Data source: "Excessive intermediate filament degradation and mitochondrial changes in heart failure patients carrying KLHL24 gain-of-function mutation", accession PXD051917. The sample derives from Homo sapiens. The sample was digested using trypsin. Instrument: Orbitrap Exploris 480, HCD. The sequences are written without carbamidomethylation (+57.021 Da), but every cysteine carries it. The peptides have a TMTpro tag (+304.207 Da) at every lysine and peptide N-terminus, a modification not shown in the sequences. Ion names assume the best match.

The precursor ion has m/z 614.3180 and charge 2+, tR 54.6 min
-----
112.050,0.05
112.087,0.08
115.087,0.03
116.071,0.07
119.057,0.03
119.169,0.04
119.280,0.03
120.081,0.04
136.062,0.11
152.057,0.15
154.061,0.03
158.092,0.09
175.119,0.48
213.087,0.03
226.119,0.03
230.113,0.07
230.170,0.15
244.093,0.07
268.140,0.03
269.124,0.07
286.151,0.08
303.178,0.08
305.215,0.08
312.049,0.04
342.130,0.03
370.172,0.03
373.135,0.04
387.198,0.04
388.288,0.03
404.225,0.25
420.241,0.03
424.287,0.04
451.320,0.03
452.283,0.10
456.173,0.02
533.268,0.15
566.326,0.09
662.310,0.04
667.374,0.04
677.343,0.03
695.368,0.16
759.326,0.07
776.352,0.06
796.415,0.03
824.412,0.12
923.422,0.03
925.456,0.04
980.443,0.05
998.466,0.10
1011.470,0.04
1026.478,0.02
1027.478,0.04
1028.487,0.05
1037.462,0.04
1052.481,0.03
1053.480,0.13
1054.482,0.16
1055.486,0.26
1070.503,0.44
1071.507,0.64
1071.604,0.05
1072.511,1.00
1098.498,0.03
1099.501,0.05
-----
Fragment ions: immonium R-NH3 (112.087), immonium F (120.081), y1-NH3 (158.092), y1 (175.119), y2-NH3 (286.151), y2 (303.178), tag ion (305.215), internal NEE (373.135), y3-NH3 (387.198), y3 (404.225), a1 (424.287), b1 (452.283), y4 (533.268), b2 (566.326), y5 (662.310), a3 (667.374), b3 (695.368), y6-NH3 (759.326), y6 (776.352), a4 (796.415), b4 (824.412), b5 (925.456)
Peptide: FNEETQR, probability 0.99
Chemical formula: C46[13C]7H83N13[15N]2O18
Explained intensity: 33%
From protein: Matrix metalloproteinase-15 (MMP15, P51511)
Residues: 489-495
Organism: Homo sapiens